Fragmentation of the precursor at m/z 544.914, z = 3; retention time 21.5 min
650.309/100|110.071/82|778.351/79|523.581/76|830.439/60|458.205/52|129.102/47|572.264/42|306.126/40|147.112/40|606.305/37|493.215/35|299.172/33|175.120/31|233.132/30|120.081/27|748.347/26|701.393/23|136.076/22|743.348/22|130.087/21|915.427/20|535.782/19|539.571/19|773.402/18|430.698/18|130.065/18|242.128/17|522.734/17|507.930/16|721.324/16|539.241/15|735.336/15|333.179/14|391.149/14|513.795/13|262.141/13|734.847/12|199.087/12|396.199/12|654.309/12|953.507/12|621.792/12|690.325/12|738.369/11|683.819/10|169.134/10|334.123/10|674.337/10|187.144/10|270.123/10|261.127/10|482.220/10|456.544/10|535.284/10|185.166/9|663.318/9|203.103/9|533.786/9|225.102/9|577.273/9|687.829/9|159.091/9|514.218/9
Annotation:
ion	m/z
y(1)	175.12
y(4)	493.22
y(5)	606.31
y(6)	721.32
y(7)	778.35
y(8)	915.43
y(8)^2	458.21
y(9)^2	522.73
y(10)^2	572.26
y(11)^2	621.79
y(12)^2	650.31
y(13)^2	743.35
b(2)	334.12
b(3)	391.15
b(9)^2	514.22
y(13)-17^2	734.85
b(2)-64	270.12
a(2)	306.13
precursor-64^3	523.58
precursor-17^3	539.24
immonium H	110.07
immonium W	159.09
precursor-17^3 isotope	539.57
Candidate sequences:
  M(+15.99)WGVVEHGDIGC(+57.02)TR (99%)
PTMs: oxidation on M1 and carbamidomethylation on C12
Molecular formula: C68H105N21O22S2
Monoisotopic mass: 1631.7184 Da
Matched intensity: 52%
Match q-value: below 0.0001
Residues whose order the peaks leave open: G11-T13

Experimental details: Source organism: Scophthalmus maximus. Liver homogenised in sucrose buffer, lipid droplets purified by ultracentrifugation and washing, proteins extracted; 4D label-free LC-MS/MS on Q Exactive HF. The protease here was trypsin. Precursors were fragmented using HCD; instrument: Q Exactive HF.